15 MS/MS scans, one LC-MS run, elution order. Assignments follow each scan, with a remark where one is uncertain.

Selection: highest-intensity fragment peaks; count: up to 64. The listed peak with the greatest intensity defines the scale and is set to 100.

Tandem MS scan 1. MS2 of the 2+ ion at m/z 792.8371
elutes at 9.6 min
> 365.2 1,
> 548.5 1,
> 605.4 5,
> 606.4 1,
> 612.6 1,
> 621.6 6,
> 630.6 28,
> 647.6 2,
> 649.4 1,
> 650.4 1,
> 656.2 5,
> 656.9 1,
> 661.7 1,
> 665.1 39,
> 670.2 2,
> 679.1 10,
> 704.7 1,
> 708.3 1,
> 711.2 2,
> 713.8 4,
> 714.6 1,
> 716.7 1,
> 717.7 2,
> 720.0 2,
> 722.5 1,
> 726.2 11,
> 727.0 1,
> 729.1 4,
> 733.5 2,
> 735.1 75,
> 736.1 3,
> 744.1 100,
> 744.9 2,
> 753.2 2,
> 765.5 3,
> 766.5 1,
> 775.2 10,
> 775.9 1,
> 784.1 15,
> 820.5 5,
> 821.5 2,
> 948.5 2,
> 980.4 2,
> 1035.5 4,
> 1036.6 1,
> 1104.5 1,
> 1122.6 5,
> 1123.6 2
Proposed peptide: ASS[Phospho]HSSQSQGGGSVTK - 60%; alternatively ASSHS[Phospho]SQSQGGGSVTK - 20%; alternatively AS[Phospho]SHSSQSQGGGSVTK - 15%
Same sequence; the site is what is uncertain.
Annotated peaks for the leading candidate: {"365.2": "b4-98", "605.4": "y7", "606.4": "y7 13C", "630.6": "y13(2+)", "665.1": "y14-98(2+)", "713.8": "y14(2+)", "744.1": "precursor-98(2+)", "765.5": "b7", "766.5": "b7 13C", "784.1": "precursor-18(2+)", "820.5": "y9", "821.5": "y9 13C", "948.5": "y10", "980.4": "b9", "1035.5": "y11", "1036.6": "y11 13C", "1122.6": "y12"}

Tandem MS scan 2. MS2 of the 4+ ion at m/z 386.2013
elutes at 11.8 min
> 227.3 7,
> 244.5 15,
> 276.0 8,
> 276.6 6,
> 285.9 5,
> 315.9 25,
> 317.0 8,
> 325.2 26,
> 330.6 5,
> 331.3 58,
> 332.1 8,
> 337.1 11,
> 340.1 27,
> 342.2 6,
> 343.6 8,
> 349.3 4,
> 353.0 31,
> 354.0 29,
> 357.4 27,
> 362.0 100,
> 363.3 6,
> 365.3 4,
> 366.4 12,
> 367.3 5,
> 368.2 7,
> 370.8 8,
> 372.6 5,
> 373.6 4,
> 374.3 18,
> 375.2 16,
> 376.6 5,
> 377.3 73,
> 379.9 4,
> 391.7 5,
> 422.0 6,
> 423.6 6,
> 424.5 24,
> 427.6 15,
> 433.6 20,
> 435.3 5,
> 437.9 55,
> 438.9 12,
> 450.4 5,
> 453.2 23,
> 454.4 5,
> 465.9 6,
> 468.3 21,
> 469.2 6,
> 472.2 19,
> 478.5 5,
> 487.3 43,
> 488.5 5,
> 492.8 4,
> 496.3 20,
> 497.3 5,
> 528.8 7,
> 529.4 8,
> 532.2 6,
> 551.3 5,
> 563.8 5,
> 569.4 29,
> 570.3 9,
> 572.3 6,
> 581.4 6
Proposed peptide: RVKS[Phospho]PEPVTSHPK - 95%
Annotated peaks: {"331.3": "y9(3+)", "362.0": "precursor-98(4+)", "437.9": "b7(2+)", "453.2": "b4-98", "454.4": "b4-98 13C", "468.3": "y4", "469.2": "y4 13C", "487.3": "b8(2+)", "496.3": "y9(2+)", "569.4": "y5", "570.3": "y5 13C"}

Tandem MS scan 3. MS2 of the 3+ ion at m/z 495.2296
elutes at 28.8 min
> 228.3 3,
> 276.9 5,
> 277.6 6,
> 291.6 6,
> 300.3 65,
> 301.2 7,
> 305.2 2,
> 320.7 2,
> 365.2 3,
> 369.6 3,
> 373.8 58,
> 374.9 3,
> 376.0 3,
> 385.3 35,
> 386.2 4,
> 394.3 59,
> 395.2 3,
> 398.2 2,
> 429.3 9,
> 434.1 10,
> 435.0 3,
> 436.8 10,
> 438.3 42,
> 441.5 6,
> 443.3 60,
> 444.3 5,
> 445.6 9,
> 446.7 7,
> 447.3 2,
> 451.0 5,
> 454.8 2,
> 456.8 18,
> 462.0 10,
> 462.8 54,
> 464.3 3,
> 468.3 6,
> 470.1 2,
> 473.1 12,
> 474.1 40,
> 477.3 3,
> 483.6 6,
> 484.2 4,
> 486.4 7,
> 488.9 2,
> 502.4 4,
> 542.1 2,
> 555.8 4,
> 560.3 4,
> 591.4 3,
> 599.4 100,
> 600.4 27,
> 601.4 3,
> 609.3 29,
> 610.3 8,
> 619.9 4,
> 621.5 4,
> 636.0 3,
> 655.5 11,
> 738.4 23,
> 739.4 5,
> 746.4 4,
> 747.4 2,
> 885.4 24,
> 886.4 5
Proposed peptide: RAS[Phospho]TIEM[Oxidation]PQQAR - 90%; alternatively RAST[Phospho]IEM[Oxidation]PQQAR - 5%
Same sequence; the site is what is uncertain.
Annotated peaks for the leading candidate: {"300.3": "y5(2+)", "320.7": "b6-98(2+)", "373.8": "y6(2+)", "394.3": "b7-98(2+)", "398.2": "b4-98", "429.3": "y7-18(2+)", "434.1": "b7-18(2+)", "438.3": "y7(2+)", "443.3": "b7(2+)", "462.8": "precursor-98(3+)", "502.4": "y4", "555.8": "b9(2+)", "599.4": "y5", "600.4": "y5 13C", "609.3": "b5", "610.3": "b5 13C", "655.5": "b11(2+) or y11-18(2+)", "738.4": "b6", "739.4": "b6 13C", "746.4": "y6", "885.4": "b7", "886.4": "b7 13C"}

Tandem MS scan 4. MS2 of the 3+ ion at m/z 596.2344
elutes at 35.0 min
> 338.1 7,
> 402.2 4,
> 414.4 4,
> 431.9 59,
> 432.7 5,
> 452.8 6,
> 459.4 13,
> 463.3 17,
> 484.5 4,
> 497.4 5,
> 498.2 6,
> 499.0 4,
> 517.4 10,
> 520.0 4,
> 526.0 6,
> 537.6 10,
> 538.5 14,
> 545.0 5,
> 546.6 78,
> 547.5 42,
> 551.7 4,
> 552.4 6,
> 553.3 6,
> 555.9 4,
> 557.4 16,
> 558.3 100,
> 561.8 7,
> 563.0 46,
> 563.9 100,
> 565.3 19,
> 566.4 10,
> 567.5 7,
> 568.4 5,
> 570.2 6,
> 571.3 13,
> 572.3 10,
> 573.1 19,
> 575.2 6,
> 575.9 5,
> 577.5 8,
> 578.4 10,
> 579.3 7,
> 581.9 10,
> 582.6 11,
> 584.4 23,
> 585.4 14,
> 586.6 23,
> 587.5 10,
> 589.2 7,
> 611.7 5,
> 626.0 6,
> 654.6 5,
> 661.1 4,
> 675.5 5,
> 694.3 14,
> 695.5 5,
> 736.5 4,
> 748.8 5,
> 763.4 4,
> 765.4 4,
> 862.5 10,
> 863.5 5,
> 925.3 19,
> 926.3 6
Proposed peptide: GSHC[Carbamidomethyl]SGS[Phospho]GDPAEYNLR - 50%; alternatively GS[Phospho]HC[Carbamidomethyl]SGSGDPAEYNLR - 20%; alternatively GSHC[Carbamidomethyl]S[Phospho]GSGDPAEYNLR - 20%
Same sequence; the site is what is uncertain.
Annotated peaks for the leading candidate: {"402.2": "y3", "414.4": "b9-98(2+)", "431.9": "y7(2+)", "463.3": "b9(2+)", "498.2": "b11-98(2+)", "552.4": "y10-98(2+)", "558.3": "a6", "563.9": "precursor-98(3+)", "565.3": "y4", "577.5": "y15(3+)", "611.7": "b12(2+)", "694.3": "y5", "695.5": "y5 13C", "765.4": "y6", "862.5": "y7", "863.5": "y7 13C", "925.3": "b9", "926.3": "b9 13C"}

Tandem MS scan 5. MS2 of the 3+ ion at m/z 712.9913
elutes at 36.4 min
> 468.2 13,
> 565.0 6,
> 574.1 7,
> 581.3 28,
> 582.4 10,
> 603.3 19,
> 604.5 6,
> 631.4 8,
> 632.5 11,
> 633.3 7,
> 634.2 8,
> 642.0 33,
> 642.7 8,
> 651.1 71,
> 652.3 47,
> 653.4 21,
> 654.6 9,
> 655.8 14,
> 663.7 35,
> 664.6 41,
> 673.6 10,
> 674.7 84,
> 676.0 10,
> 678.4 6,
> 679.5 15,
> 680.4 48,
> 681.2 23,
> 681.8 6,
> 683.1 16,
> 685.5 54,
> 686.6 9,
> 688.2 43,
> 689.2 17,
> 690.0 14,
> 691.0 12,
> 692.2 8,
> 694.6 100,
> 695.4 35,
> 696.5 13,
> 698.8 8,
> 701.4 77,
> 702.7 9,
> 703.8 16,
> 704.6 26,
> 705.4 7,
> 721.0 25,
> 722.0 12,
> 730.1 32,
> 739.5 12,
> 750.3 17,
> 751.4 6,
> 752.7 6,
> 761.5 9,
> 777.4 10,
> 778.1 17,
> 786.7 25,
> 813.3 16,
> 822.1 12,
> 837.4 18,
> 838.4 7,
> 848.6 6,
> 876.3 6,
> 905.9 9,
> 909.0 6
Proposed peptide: AAS[Phospho]GGAALASPGPGSGSGTPTGSGGK - 85%
Annotated peaks: {"574.1": "y14(2+)", "581.3": "b8-98", "582.4": "b8-98 13C", "603.3": "y7", "604.5": "y7 13C", "651.1": "y16(2+)", "679.5": "b8", "680.4": "precursor-98(3+)", "694.6": "y17(2+)", "730.1": "y18(2+)", "739.5": "b10-98", "750.3": "b9", "751.4": "b9 13C", "761.5": "y9", "786.7": "y19(2+)", "822.1": "y20(2+)", "837.4": "b10", "838.4": "b10 13C"}

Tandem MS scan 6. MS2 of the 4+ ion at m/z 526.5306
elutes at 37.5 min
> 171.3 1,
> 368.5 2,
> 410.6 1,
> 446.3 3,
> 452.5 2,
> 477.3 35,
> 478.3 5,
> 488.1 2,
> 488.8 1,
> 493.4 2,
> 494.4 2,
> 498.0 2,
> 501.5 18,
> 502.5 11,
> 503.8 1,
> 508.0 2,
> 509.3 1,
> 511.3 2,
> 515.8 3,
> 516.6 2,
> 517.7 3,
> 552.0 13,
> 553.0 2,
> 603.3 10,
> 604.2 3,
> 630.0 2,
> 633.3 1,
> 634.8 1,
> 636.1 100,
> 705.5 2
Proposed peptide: TPPPTTPKT[Phospho]PPPVAPKPGSR - 20%; alternatively TPPPTT[Phospho]PKTPPPVAPKPGSR - 20%; alternatively TPPPTTPKTPPPVAPKPGS[Phospho]R - 20%; alternatively T[Phospho]PPPTTPKTPPPVAPKPGSR - 10%
Same sequence; the site is what is uncertain.
Annotated peaks for the leading candidate: {"501.5": "b9(2+)", "552.0": "y11(2+)", "603.3": "y17(3+) or y18-98(3+)", "636.1": "y18(3+)"}

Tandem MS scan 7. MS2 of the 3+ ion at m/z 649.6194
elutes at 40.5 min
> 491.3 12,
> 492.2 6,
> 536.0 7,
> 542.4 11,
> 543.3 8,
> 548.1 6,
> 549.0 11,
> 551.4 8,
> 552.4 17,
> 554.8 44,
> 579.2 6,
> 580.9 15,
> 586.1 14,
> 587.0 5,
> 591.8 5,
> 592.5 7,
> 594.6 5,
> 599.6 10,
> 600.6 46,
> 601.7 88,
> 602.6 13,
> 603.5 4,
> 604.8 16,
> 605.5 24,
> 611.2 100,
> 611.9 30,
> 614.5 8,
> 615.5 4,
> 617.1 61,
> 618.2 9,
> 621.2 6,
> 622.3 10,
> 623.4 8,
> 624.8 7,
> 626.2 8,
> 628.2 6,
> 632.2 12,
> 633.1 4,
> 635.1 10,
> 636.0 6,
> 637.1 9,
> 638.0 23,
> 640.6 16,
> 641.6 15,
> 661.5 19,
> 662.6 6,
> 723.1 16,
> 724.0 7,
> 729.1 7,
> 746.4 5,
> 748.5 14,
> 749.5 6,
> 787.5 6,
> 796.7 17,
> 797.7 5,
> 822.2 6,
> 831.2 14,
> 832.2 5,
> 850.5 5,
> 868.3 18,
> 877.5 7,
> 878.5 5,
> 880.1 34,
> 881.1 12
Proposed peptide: STS[Phospho]FRQGPEESGLGEGTK - 75%; alternatively S[Phospho]TSFRQGPEESGLGEGTK - 20%; alternatively ST[Phospho]SFRQGPEESGLGEGTK - 5%
Same sequence; the site is what is uncertain.
Annotated peaks for the leading candidate: {"491.3": "y5", "551.4": "b10-98(2+)", "552.4": "y11(2+)", "580.9": "y12(2+)", "600.6": "b10(2+)", "617.1": "precursor-98(3+)", "661.5": "y7", "662.6": "y7 13C", "723.1": "y14(2+)", "746.4": "b7-98", "748.5": "y8", "749.5": "y8 13C", "796.7": "y15(2+)", "831.2": "y16-98(2+)", "877.5": "y9", "878.5": "y9 13C", "880.1": "y16(2+)"}

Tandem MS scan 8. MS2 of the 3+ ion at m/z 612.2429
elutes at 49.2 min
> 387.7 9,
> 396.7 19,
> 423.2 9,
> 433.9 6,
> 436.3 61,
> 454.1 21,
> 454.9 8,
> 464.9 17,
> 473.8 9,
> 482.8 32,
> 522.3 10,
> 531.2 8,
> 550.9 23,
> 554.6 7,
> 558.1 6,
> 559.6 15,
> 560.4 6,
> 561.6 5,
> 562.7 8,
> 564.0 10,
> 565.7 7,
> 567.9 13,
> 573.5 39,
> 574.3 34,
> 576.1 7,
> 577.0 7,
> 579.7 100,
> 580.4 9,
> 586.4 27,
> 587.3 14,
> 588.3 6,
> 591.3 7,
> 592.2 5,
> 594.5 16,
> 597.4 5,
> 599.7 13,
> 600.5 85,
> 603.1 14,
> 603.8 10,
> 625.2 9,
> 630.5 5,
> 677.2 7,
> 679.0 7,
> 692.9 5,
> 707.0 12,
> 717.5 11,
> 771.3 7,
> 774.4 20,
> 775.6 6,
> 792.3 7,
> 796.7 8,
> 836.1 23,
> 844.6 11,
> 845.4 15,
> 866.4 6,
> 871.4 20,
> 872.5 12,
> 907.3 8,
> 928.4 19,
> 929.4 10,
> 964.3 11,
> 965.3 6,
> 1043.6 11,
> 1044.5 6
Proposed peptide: RHS[Phospho]DTDDGPGMYFEK - 75%; alternatively RHSDT[Phospho]DDGPGMYFEK - 25%
Same sequence; the site is what is uncertain.
Annotated peaks for the leading candidate: {"387.7": "y6(2+) or b6-18(2+)", "396.7": "b6(2+)", "423.2": "y3", "433.9": "b8-98(2+)", "436.3": "y7(2+)", "454.1": "b7(2+)", "464.9": "y8(2+)", "473.8": "b8-18(2+)", "482.8": "b8(2+)", "522.3": "y9(2+) or b9-18(2+)", "550.9": "b10-18(2+)", "579.7": "precursor-98(3+)", "586.4": "y4", "625.2": "b11(2+)", "630.5": "y11(2+)", "677.2": "b5", "707.0": "b12(2+)", "717.5": "y5", "774.4": "y6", "775.6": "y6 13C", "792.3": "b6", "836.1": "b14-18(2+)", "866.4": "b8-98", "871.4": "y7", "872.5": "y7 13C", "907.3": "b7", "928.4": "y8", "929.4": "y8 13C", "964.3": "b8", "965.3": "b8 13C", "1043.6": "y9", "1044.5": "y9 13C"}

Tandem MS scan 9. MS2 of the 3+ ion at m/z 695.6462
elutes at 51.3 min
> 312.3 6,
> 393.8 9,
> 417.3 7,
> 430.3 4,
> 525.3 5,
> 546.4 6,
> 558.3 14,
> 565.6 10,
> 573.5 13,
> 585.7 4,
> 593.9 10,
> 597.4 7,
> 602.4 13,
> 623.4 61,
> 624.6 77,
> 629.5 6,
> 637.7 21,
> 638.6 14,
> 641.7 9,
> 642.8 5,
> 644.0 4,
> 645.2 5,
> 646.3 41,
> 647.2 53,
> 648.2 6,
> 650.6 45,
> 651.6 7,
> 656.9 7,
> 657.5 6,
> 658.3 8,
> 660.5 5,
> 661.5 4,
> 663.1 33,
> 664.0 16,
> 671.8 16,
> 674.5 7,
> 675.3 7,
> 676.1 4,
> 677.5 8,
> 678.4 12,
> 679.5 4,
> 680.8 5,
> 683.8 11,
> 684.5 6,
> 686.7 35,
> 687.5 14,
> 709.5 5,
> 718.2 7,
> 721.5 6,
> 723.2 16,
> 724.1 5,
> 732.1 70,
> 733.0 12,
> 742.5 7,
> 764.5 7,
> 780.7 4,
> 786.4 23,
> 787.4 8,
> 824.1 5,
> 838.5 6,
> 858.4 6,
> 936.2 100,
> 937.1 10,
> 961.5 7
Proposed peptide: KGESGVPEEDTGLYPSS[Phospho]PR - 65%; alternatively KGESGVPEEDTGLYPS[Phospho]SPR - 25%
Same sequence; the site is what is uncertain.
Annotated peaks for the leading candidate: {"393.8": "y6(2+)", "525.3": "y5-98", "558.3": "b6", "565.6": "b11(2+)", "593.9": "b12(2+)", "602.4": "y11-98(2+)", "623.4": "y5", "650.6": "b13(2+)", "663.1": "precursor-98(3+)", "723.2": "b14-18(2+)", "732.1": "b14(2+)", "764.5": "y13(2+)", "780.7": "b15(2+)", "786.4": "y6", "787.4": "y6 13C", "824.1": "b16(2+)"}

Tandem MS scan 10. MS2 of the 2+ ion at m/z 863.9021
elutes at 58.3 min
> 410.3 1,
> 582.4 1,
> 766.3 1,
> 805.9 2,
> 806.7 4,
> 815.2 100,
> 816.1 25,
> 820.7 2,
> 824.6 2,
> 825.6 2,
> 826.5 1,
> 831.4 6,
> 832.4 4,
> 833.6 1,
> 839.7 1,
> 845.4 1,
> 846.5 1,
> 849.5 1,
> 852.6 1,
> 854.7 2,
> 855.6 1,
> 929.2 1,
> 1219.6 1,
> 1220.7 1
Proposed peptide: RAIS[Phospho]GDLTAEEELDK - 60%
Annotated peaks: {"410.3": "b4-98", "582.4": "b6-98", "815.2": "precursor-98(2+)", "854.7": "precursor-18(2+)"}

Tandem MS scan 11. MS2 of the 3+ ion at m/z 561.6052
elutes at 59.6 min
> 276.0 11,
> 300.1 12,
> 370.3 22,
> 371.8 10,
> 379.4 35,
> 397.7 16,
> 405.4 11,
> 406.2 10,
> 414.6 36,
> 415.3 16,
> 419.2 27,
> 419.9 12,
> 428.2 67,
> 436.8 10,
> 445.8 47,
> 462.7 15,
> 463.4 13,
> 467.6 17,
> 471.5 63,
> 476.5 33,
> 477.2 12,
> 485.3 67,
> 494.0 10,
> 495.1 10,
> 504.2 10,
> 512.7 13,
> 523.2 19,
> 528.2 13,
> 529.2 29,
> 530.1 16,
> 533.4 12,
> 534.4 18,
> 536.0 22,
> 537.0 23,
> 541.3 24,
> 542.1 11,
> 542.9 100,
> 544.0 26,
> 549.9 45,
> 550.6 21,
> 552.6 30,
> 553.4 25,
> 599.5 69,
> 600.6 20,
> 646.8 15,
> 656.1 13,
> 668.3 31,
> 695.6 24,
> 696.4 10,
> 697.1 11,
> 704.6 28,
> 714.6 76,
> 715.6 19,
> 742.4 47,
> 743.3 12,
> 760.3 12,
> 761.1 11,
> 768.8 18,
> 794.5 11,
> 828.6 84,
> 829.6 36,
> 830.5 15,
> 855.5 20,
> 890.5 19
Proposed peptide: S[Phospho]RSTTELNDPLIEK - 45%; alternatively SRS[Phospho]TTELNDPLIEK - 35%; alternatively SRST[Phospho]TELNDPLIEK - 10%; alternatively SRSTT[Phospho]ELNDPLIEK - 5%
Same sequence; the site is what is uncertain.
Annotated peaks for the leading candidate: {"371.8": "b6(2+)", "379.4": "b7-98(2+)", "428.2": "b7(2+)", "471.5": "y8(2+)", "476.5": "b8-18(2+)", "485.3": "b8(2+)", "494.0": "b9-98(2+)", "529.2": "precursor-98(3+)", "536.0": "y9(2+)", "542.9": "b9(2+)", "599.5": "y5", "600.6": "y5 13C", "704.6": "b12(2+)", "714.6": "y6", "715.6": "y6 13C", "742.4": "b6", "743.3": "b6 13C", "828.6": "y7", "829.6": "y7 13C", "855.5": "b7"}

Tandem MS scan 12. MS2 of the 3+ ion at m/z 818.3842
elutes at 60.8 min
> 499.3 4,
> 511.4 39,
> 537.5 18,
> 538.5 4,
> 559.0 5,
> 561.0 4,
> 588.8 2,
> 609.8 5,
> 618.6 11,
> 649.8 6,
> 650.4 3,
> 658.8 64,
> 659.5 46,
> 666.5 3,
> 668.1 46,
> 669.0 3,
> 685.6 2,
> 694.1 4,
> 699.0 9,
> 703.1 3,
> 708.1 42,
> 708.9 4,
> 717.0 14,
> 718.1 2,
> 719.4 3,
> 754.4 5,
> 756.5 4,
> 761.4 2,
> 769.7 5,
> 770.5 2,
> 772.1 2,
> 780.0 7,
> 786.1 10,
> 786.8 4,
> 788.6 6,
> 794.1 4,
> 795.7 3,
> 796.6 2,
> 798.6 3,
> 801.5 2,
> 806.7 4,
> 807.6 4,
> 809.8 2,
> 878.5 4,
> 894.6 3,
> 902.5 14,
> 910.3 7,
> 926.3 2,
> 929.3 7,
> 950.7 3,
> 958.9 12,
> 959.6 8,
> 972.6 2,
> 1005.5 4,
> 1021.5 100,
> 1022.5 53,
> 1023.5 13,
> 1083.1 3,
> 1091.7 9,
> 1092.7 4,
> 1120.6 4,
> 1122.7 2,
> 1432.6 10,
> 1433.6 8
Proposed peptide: RSDS[Phospho]APPSPVSATVPEEEPPAPR - 35%; alternatively RS[Phospho]DSAPPSPVSATVPEEEPPAPR - 30%; alternatively RSDSAPPS[Phospho]PVSATVPEEEPPAPR - 20%
Same sequence; the site is what is uncertain.
Annotated peaks for the leading candidate: {"499.3": "b5-98", "511.4": "y9(2+)", "537.5": "y5", "538.5": "y5 13C", "618.6": "b13-98(2+)", "668.1": "b14-98(2+)", "694.1": "b6", "708.1": "b14-18(2+)", "717.0": "b14(2+)", "786.1": "precursor-98(3+)", "788.6": "y15(2+)", "878.5": "b8", "894.6": "b17(2+)", "958.9": "b18(2+) or b19-98(2+)", "1021.5": "y9", "1022.5": "y9 13C", "1091.7": "b21(2+)", "1120.6": "y10", "1432.6": "b14", "1433.6": "b14 13C"}

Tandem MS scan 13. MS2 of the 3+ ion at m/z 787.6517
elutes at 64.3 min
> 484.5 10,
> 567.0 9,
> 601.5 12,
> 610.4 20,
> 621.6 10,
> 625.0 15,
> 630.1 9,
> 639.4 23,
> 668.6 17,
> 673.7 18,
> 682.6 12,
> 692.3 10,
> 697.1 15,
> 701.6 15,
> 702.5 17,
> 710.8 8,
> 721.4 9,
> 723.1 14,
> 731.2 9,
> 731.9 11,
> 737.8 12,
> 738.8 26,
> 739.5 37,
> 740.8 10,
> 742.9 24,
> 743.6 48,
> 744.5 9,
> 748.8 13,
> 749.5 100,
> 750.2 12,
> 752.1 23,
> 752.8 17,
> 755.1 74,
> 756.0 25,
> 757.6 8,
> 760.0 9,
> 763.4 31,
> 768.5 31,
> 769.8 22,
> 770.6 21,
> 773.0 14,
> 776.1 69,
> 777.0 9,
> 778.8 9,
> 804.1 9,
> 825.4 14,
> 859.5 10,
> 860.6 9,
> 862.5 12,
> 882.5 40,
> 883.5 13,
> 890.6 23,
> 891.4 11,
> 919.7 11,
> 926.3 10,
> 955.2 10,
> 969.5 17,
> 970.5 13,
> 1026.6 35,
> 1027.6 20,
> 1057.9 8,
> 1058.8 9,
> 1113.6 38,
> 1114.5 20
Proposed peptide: AS[Phospho]SKGAGGYTC[Carbamidomethyl]QSGSGWDEFTK - 50%; alternatively ASS[Phospho]KGAGGYTC[Carbamidomethyl]QSGSGWDEFTK - 45%
Same sequence; the site is what is uncertain.
Annotated peaks for the leading candidate: {"621.6": "y11(2+)", "625.0": "b12(2+)", "639.4": "y5", "668.6": "b13(2+)", "697.1": "b14(2+)", "701.6": "y12(2+)", "752.1": "y13(2+)", "755.1": "precursor-98(3+)", "825.4": "y6", "859.5": "b9", "882.5": "y7", "883.5": "y7 13C", "890.6": "y16(2+)", "919.7": "b18(2+)", "969.5": "y8", "970.5": "y8 13C", "1026.6": "y9", "1027.6": "y9 13C", "1113.6": "y10", "1114.5": "y10 13C"}

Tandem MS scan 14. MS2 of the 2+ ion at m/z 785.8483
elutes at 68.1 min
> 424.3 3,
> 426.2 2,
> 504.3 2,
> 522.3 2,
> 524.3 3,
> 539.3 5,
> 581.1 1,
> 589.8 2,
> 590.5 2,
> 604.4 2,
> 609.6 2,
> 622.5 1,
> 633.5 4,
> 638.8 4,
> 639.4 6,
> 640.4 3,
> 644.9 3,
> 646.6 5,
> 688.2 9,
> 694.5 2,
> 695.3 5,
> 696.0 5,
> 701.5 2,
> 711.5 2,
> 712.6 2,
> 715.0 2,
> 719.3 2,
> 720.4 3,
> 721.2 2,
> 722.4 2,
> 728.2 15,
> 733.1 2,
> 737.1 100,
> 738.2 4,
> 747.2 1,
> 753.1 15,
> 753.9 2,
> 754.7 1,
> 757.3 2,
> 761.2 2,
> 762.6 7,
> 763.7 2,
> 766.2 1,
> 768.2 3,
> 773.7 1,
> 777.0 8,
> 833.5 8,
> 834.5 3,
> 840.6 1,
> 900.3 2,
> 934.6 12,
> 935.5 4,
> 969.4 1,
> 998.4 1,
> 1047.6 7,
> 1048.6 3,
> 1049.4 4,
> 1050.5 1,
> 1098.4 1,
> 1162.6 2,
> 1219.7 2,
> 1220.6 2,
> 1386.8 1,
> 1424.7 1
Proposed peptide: AIS[Phospho]GDLTAEEELDK - 99%
Annotated peaks: {"426.2": "b5-98", "524.3": "b5", "539.3": "b6-98", "633.5": "y5", "640.4": "b7-98", "644.9": "y12-98(2+)", "711.5": "b8-98", "720.4": "b7-18", "721.2": "b7-18 13C", "737.1": "precursor-98(2+)", "762.6": "y6", "763.7": "y6 13C", "777.0": "precursor-18(2+)", "833.5": "y7", "834.5": "y7 13C", "934.6": "y8", "935.5": "y8 13C", "1047.6": "y9", "1048.6": "y9 13C", "1049.4": "b10-18", "1050.5": "b10-18 13C", "1219.7": "y11", "1220.6": "y11 13C", "1424.7": "b13"}

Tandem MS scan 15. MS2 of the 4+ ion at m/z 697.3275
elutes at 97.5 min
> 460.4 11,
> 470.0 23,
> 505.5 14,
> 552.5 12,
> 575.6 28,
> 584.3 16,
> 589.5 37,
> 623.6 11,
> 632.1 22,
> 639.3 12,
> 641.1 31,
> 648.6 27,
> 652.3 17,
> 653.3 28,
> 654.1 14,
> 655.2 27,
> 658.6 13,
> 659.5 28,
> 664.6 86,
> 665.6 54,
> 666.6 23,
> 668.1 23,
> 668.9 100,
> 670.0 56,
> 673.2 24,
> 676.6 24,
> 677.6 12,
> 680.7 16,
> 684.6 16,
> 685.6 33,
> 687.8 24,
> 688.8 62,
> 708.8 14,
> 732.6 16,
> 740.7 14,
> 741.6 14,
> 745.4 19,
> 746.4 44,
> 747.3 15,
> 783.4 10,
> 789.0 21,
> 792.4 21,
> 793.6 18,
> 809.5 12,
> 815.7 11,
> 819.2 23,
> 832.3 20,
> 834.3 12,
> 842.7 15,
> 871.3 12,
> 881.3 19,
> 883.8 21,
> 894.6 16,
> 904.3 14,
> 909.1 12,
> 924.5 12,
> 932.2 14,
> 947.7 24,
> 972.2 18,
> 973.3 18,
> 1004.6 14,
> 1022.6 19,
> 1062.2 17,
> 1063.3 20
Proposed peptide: KRIEGGSSNVFS[Phospho]M[Oxidation]FEQTQIQEFK - 50%; alternatively KRIEGGSS[Phospho]NVFSM[Oxidation]FEQTQIQEFK - 20%; alternatively KRIEGGS[Phospho]SNVFSM[Oxidation]FEQTQIQEFK - 15%
Same sequence; the site is what is uncertain.
Annotated peaks for the leading candidate: {"584.3": "b5", "589.5": "b15(3+)", "664.6": "y5", "673.2": "precursor-98(4+)", "745.4": "b13(2+)", "746.4": "b19(3+)", "792.4": "y6", "947.7": "b16(2+)", "1062.2": "b18(2+)"}

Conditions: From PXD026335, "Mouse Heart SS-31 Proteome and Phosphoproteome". Sample species: Mus musculus. Conditions of this sample: material: heart; extract: phosphopeptide enrichment (Fe-IMAC); method: LTQ Orbitrap Velos, CID ion trap MS/MS. The digestion used trypsin. Fragmentation | CID. Fragment masses are of low resolution, good to about 0.5 m/z.